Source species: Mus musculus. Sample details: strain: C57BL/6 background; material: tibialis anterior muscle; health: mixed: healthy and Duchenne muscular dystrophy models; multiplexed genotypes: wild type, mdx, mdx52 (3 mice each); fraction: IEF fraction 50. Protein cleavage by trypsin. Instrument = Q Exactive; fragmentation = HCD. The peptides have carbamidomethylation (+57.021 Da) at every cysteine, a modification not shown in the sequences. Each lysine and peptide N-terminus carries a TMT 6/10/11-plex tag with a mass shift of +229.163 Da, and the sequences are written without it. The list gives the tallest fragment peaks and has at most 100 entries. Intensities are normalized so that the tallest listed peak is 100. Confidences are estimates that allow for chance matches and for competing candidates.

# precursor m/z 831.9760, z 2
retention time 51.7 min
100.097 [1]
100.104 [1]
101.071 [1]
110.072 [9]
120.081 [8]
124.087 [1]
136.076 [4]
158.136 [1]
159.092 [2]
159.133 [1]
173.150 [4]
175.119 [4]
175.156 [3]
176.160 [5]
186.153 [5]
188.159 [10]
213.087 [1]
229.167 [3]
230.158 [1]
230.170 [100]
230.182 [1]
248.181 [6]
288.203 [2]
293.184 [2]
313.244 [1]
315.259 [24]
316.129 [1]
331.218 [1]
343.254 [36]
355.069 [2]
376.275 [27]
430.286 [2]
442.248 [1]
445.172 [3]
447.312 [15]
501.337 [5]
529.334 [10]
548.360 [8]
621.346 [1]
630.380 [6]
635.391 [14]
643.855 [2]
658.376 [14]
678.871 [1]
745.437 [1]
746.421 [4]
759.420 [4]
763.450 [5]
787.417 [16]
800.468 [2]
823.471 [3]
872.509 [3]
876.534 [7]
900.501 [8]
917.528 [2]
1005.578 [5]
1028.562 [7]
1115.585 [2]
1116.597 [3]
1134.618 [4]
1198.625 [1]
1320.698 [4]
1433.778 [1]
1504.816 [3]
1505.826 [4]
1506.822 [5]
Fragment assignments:
376.275	y1 +K
447.312	y2 +A
548.360	y3 +T
635.391	y4 +S
763.450	y5 +Q
876.534	y6 +L
1005.578	y7 +E
1134.618	y8 +E
1320.698	y9 +W
343.254	b1 +L
529.334	b2 +W
658.376	b3 +E
787.417	b4 +E
900.501	b5 +L
1028.562	b6 +Q
1115.585	b7 +S
430.286	y2-NH3
745.437	y5-H2O
746.421	y5-NH3
1198.625	b8-H2O
315.259	a1
501.337	a2
630.380	a3
759.420	a4
872.509	a5
316.129	int(WE)
445.172	int(WEE)
101.071	imm. Q
159.092	imm. W
230.170	cleaved tag
Assignment: LWEELQSTAK
Confidence in the match: near certain
Modified residues: only the fixed ones
Molecular formula: C70[13C]8H125N15[15N]2O22
Error: -1.2 ppm
Intensity explained: 76%
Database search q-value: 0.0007
Protein match: Spectrin beta chain, erythrocytic (Sptb, P15508)
Taxon: Mus musculus